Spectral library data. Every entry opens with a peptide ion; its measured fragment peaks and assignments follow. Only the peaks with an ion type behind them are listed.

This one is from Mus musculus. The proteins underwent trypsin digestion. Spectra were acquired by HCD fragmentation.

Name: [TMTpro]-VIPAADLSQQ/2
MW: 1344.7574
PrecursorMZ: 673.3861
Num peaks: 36
141.102 15 int PA-CO
147.076 263 y1+
169.097 26 int PA
198.087 13 int SQ-H2O
201.123 61 int LS
216.098 140 int SQ
229.118 20 int DL
240.134 32 int PAA
257.124 228 y2-H2O+
258.108 244 y2-NH3+
275.135 70 y2+
298.140 34 int DLS-H2O
305.214 30 whole tag
316.150 19 int DLS
345.140 116 y3-NH3+
355.161 288 int PAAD
362.167 56 y3+
376.288 49 a1+
404.283 364 b1+
468.245 46 int PAADL
489.372 38 a2+
517.367 999 b2+
555.277 15 int PAADLS
657.463 23 a4+
685.457 243 b4+
728.498 17 a5+
756.494 176 b5+
829.405 28 y8+
871.520 983 b6+
956.610 32 a7+
984.605 250 b7+
1043.643 24 a8+
1053.626 95 b8-H2O+
1071.636 162 b8+
1181.685 30 b9-H2O+
1199.696 43 b9+
Probability correct: 99%

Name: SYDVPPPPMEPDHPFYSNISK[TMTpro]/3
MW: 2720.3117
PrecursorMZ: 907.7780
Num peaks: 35
136.076 126 imm. Y
167.118 112 int PP-CO
195.113 156 int PP
217.134 81 int PF-CO
223.108 740 a2+
245.129 67 int PF
251.103 333 b2+
279.098 115 int YD
358.143 61 int PME
366.130 999 b3+
408.192 38 int PFY
451.321 175 y1+
455.196 133 int PPME
538.352 723 y2+
552.249 81 int PPPME
630.352 133 y8++
649.302 90 int PPPPME
651.436 157 y3+
667.275 165 int PPMEPD
722.349 40 int PFYSNI
765.479 146 y4+
804.921 83 y11++
852.511 313 y5+
983.489 190 y14++
1015.574 220 y6+
1023.508 67 y15-NH3++
1032.015 638 y15++
1080.541 426 y16++
1120.560 47 y17-NH3++
1129.067 486 y17++
1162.643 71 y7+
1259.697 237 y8+
1378.749 44 y9-H2O+
1396.756 165 y9+
1608.837 91 y11+
Probability correct: 99%

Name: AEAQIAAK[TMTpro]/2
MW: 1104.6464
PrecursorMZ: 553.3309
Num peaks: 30
143.081 17 int AA
173.092 124 a2+
183.076 54 b2-H2O+
185.128 18 int IA
200.103 222 int AQ
201.087 336 b2+
214.155 33 int QI-CO
242.150 24 int QI
272.124 139 b3+
305.214 32 whole tag
311.135 36 int EAQ-H2O
313.187 67 int AQI
329.145 48 int EAQ
372.188 24 a4+
382.173 28 b4-H2O+
384.223 26 int AQIA
400.183 219 b4+
442.230 17 int EAQI
451.320 410 y1+
485.272 35 a5+
495.256 24 b5-H2O+
496.240 39 b5-NH3+
513.267 79 b5+
522.357 541 y2+
575.383 14 y3-H2O+
584.303 37 b6+
593.394 999 y3+
706.478 401 y4+
817.510 26 y5-NH3+
834.537 35 y5+
Probability correct: 99%